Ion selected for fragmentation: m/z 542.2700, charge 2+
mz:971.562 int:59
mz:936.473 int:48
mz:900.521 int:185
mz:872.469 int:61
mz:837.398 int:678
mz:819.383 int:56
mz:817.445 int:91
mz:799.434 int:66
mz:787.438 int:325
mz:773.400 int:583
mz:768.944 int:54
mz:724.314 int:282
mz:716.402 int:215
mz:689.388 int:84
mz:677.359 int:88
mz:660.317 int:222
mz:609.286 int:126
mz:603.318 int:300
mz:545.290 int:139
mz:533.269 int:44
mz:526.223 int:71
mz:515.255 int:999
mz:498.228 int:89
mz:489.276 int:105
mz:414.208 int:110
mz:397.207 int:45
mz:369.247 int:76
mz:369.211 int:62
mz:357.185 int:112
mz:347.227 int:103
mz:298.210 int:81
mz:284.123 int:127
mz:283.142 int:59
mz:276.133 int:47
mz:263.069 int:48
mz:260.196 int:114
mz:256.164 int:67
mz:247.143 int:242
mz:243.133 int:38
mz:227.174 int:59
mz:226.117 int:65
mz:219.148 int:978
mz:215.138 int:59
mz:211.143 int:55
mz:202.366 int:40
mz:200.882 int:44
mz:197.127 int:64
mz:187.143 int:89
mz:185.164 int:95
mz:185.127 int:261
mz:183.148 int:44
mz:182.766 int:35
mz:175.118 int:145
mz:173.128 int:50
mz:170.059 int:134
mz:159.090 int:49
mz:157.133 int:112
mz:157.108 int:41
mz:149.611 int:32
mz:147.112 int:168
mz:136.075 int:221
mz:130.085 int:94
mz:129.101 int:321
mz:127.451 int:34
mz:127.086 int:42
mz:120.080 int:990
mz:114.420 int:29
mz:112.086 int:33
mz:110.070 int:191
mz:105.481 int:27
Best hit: FVIDM(ox)DSLK
Certainty: 99%
Alternative assignments: none found
Modified residues: oxidation on M5
Chemical formula: C48H78N10O16S
Fragment matches:
immonium F	120.080
y1-H2O	129.101
y1-NH3	130.085
y1	147.112
a2	219.148
b2	247.143
y2	260.196
y3	347.227
parent-H2O^2+	533.269
y5-CH4SO	545.290
y5	609.286
y6-CH4SO	660.317
y6	724.314
y7-CH4SO	773.400
y7-H2O	819.383
y7	837.398
y8-CH4SO	872.469
y8	936.473

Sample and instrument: Sample species: Flavobacterium johnsoniae UW101. Sample details: strain: UW101; material: soluble fraction; extract: SDS-PAGE gel bands, trypsin digest. Proteins were proteolysed with trypsin. Measurements were performed with Orbitrap Fusion Lumos as the instrument.